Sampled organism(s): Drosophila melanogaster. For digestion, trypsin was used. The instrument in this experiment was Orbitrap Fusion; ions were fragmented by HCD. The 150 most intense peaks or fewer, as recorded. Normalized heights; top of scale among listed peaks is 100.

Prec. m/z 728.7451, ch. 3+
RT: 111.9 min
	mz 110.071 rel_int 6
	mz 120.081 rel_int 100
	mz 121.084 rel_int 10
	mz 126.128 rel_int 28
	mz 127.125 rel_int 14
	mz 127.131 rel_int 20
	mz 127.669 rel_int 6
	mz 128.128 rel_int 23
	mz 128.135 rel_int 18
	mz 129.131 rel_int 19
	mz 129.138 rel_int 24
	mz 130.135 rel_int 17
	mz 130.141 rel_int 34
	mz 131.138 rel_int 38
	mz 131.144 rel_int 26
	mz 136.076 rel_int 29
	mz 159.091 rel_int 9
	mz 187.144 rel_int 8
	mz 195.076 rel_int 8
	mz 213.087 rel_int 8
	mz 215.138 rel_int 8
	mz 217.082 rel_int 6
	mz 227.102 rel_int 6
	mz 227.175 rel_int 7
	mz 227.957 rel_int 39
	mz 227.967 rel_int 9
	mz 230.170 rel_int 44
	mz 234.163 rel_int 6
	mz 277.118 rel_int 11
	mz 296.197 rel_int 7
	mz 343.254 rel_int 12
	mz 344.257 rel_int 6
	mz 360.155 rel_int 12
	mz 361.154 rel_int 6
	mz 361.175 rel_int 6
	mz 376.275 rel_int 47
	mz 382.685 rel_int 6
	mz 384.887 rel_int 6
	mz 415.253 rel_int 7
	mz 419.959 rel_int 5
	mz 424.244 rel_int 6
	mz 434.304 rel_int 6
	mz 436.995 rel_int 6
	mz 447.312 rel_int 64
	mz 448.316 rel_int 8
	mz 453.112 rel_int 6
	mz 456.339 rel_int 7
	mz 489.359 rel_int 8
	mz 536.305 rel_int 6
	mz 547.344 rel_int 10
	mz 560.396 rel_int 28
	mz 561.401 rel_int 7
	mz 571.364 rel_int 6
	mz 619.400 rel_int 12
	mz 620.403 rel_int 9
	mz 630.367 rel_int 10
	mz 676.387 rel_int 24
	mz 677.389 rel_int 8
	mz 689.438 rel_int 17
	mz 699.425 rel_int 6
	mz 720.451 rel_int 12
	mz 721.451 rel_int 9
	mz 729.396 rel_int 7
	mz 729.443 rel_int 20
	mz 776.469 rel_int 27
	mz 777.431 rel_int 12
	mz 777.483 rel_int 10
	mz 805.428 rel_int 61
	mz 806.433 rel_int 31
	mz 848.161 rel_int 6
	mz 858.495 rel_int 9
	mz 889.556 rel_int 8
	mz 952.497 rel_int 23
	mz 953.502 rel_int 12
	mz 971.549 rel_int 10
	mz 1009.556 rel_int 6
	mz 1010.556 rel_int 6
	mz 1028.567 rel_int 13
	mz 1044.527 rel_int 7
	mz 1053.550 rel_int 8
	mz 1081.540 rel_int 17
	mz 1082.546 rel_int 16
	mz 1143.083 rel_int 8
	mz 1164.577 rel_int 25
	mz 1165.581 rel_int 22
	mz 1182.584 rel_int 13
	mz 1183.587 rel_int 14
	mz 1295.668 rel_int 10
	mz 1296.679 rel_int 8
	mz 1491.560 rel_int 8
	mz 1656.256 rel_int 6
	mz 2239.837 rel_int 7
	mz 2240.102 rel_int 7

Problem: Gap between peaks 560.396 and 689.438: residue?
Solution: For a gap of 129.042, the match is glutamate (E), with residue mass 129.043.

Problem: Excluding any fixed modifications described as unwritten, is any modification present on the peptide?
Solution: Yes, it carries a TMT 6/10/11-plex tag on the N-terminus and a TMT 6/10/11-plex tag on K15.

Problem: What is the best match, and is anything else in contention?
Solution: (tmt)-LGFEEFETLLSEIAK(tmt)
Reliability: confident, 99%

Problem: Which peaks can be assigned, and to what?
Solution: [(376.275, "y_1"), (447.312, "y_2"), (560.396, "y_3"), (689.438, "y_4"), (776.469, "y_5"), (889.556, "y_6"), (343.254, "b_1"), (547.344, "b_3"), (676.387, "b_4"), (805.428, "b_5"), (952.497, "b_6"), (1081.540, "b_7"), (1182.584, "b_8"), (1295.668, "b_9"), (1164.577, "b_8-H2O"), (777.431, "a_5"), (1053.550, "a_7"), (187.144, "int(TL-CO)"), (215.138, "int(TL)"), (217.082, "int(SE)"), (227.175, "int(LL)"), (277.118, "int(FE)"), (415.253, "int(TLLS)"), (120.081, "Imm-F"), (230.170, "intact tag"), (126.128, "reporter"), (127.125, "reporter"), (127.131, "reporter"), (128.128, "reporter"), (128.135, "reporter"), (129.131, "reporter"), (129.138, "reporter"), (130.135, "reporter"), (130.141, "reporter"), (131.138, "reporter"), (131.144, "reporter"), (121.084, "Imm-F iso1"), (344.257, "b_1 iso1"), (448.316, "y_2 iso1"), (561.401, "y_3 iso1"), (677.389, "b_4 iso1"), (806.433, "b_5 iso1"), (953.502, "b_6 iso1"), (1082.546, "b_7 iso1"), (1165.581, "b_8-H2O iso1"), (1183.587, "b_8 iso1"), (1296.679, "b_9 iso1")]

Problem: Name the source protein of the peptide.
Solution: Calpain-A (CalpA, Q11002), residues 719 to 733.